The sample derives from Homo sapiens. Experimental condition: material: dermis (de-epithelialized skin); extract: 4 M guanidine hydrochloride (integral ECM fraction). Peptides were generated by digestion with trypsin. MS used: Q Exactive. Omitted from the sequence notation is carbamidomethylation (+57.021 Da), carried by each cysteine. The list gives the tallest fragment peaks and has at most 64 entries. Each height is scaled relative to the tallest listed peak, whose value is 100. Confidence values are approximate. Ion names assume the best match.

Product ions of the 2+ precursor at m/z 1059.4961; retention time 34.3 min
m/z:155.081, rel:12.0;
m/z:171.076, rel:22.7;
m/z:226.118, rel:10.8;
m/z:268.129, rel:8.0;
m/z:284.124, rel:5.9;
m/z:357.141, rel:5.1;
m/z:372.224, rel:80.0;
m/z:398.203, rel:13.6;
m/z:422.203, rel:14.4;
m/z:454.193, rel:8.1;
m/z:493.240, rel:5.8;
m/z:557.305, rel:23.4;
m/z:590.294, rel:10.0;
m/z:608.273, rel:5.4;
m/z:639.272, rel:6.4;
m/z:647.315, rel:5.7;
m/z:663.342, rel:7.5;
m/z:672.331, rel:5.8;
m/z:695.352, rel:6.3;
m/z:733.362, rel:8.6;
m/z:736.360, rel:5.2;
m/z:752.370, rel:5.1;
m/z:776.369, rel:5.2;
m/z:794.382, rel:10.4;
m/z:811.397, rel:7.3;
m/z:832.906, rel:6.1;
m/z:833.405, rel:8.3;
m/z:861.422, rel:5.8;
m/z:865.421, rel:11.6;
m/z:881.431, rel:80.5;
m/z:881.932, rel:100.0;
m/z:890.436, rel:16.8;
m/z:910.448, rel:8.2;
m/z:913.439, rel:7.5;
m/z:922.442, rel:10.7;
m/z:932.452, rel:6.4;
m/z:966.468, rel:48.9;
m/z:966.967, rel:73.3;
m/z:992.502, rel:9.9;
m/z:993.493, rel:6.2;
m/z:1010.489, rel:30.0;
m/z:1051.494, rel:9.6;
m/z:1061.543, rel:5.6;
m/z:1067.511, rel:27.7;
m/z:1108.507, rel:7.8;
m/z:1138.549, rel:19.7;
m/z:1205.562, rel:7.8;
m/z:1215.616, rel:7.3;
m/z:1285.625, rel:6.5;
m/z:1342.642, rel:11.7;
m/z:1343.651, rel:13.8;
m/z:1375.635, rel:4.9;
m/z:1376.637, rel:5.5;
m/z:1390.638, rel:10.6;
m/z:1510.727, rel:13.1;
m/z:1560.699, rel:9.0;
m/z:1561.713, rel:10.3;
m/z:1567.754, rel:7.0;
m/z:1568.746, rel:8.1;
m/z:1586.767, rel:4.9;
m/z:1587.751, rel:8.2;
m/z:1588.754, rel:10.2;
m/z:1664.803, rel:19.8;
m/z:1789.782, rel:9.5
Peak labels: 372.224 = y4, 557.305 = y6, 672.331 = y7, 913.439 = y10, 1010.489 = y11, 1067.511 = y12, 1138.549 = y13, 1285.625 = y14, 1342.642 = y15, 1510.727 = y17, 1567.754 = y18, 1664.803 = y19, 832.906 = y19^2, 881.431 = y20^2, 966.468 = y22^2, 357.141 = b4, 454.193 = b5, 608.273 = b7, 1051.494 = b12, 1108.507 = b13, 1205.562 = b14, 1375.635 = b16, 155.081 = int(GP), 171.076 = int(P(ox)G), 226.118 = int(QP), 268.129 = int(P(ox)GP), 422.203 = int(P(ox)GPPG), 833.405 = y19^2 13C, 881.932 = y20^2 13C, 966.967 = y22^2 13C, 1343.651 = y15 13C, 1376.637 = b16 13C, 1568.746 = y18 13C
Suggested sequence: GEP(ox)GPPGPAGFAGPP(ox)GADGQPGAK (likely)
Measured neutral mass: 2116.978 Da